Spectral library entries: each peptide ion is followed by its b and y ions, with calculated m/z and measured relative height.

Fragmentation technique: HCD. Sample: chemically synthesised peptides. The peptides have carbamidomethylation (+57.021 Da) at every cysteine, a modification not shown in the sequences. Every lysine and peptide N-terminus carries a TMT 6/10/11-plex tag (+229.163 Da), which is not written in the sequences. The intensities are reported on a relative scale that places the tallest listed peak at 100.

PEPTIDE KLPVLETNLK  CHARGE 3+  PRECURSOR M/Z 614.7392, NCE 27
350.760(33.3) [b2^2]
376.276(33.3) [y1]
448.820(66.7) [b4^2]
505.362(66.7) [b5^2]
569.884(100.0) [b6^2]
620.407(66.7) [b7^2]
677.429(33.3) [b8^2]
704.450(33.3) [y4]

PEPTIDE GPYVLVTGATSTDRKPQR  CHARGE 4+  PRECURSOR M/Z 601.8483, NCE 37
175.119(10.0) [y1]
287.192(8.0) [b1]
305.201(6.0) [y5^3]
379.248(2.0) [y4^2]
384.244(2.0) [b2]
400.230(4.0) [y3]
457.298(24.0) [y5^2]
463.598(1.0) [y10^3]
482.606(3.0) [y11^3]
516.288(19.0) [y12^3]
547.308(54.0) [b3]
549.311(12.0) [y13^3]
565.336(2.0) [y7^2]
587.006(4.0) [y14^3]
608.852(4.0) [y8^2]
646.376(100.0) [b4]
659.375(9.0) [y9^2]
674.383(1.0) [y16^3]
694.894(8.0) [y10^2]
701.405(2.0) [b16^3]
723.405(48.0) [y11^2]
744.091(3.0) [b17^3]
757.488(1.0) [y4]
759.460(55.0) [b5]
773.929(95.0) [y12^2]
823.463(43.0) [y13^2]
858.529(7.0) [b6]
880.005(18.0) [y14^2]
929.539(2.0) [y15^2]

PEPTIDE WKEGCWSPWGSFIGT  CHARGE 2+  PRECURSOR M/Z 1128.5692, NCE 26
290.171(1.0) [y3]
416.250(3.0) [b1]
696.860(11.0) [b7^2]
745.387(2.0) [b8^2]
773.507(3.0) [b2]
838.426(25.0) [b9^2]
864.425(25.0) [y8]
866.937(18.0) [b10^2]
902.550(6.0) [b3]
910.453(38.0) [b11^2]
951.457(5.0) [y9]
959.571(1.0) [b4]
983.987(69.0) [b12^2]
1040.529(100.0) [b13^2]
1069.040(30.0) [b14^2]
1305.681(6.0) [b6]
1392.714(15.0) [b7]
1675.846(2.0) [b9]

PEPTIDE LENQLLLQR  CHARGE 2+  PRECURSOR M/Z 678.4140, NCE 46
175.119(73.0) [y1]
303.178(13.0) [y2]
343.254(45.0) [b1]
416.262(11.0) [y3]
472.297(51.0) [b2]
529.346(9.0) [y4]
586.340(55.0) [b3]
642.430(7.0) [y5]
714.398(100.0) [b4]
770.488(3.0) [y6]
827.482(32.0) [b5]
884.531(10.0) [y7]
940.567(8.0) [b6]
1013.574(6.0) [y8]

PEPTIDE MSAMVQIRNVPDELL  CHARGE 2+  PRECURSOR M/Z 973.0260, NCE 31
245.186(3.0) [y2]
361.211(17.0) [b1]
448.243(10.0) [b2]
519.280(9.0) [b3]
573.820(6.0) [b8^2]
586.308(15.0) [y5]
630.841(11.0) [b9^2]
650.320(14.0) [b4]
680.376(17.0) [b10^2]
728.902(4.0) [b11^2]
749.389(12.0) [b5]
786.415(100.0) [b12^2]
850.937(43.0) [b13^2]
877.447(11.0) [b6]
907.479(34.0) [b14^2]
990.531(4.0) [b7]
1068.605(3.0) [y9]
1196.663(7.0) [y10]
1295.732(9.0) [y11]
1359.744(5.0) [b10]
1426.772(5.0) [y12]
1497.809(6.0) [y13]
1584.841(13.0) [y14]

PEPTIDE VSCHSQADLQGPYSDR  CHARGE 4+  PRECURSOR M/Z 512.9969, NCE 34
175.119(9.0) [y1]
290.146(2.0) [y2]
319.151(19.0) [y5^2]
347.661(5.0) [y6^2]
357.184(1.0) [b4^2]
377.178(16.0) [y3]
400.700(3.0) [b5^2]
464.729(10.0) [b6^2]
500.248(11.0) [b7^2]
540.241(25.0) [y4]
557.761(100.0) [b8^2]
614.303(24.0) [b9^2]
637.294(21.0) [y5]
678.332(4.0) [b10^2]
694.315(30.0) [y6]
706.843(5.0) [b11^2]
713.360(3.0) [b4]
800.392(1.0) [b5]
822.374(1.0) [y7]

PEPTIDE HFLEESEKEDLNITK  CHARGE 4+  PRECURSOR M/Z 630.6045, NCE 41
184.118(3.0) [b1^2]
239.165(1.0) [y2^2]
257.652(13.0) [b2^2]
314.194(10.0) [b3^2]
367.229(66.0) [b1]
376.276(48.0) [y1]
378.716(21.0) [b4^2]
443.237(10.0) [b5^2]
477.323(100.0) [y2]
486.753(3.0) [b6^2]
486.938(2.0) [b8^3]
514.298(61.0) [b2]
590.407(19.0) [y3]
627.382(22.0) [b3]
704.450(12.0) [y4]
709.935(2.0) [y8^2]
729.903(4.0) [b8^2]
756.424(15.0) [b4]
774.456(1.0) [y9^2]
794.425(4.0) [b9^2]
817.534(2.0) [y5]
817.972(3.0) [y10^2]
851.938(31.0) [b10^2]
882.493(1.0) [y11^2]
885.467(6.0) [b5]
908.480(3.0) [b11^2]
932.561(1.0) [y6]
965.502(7.0) [b12^2]
972.499(2.0) [b6]
1101.541(2.0) [b7]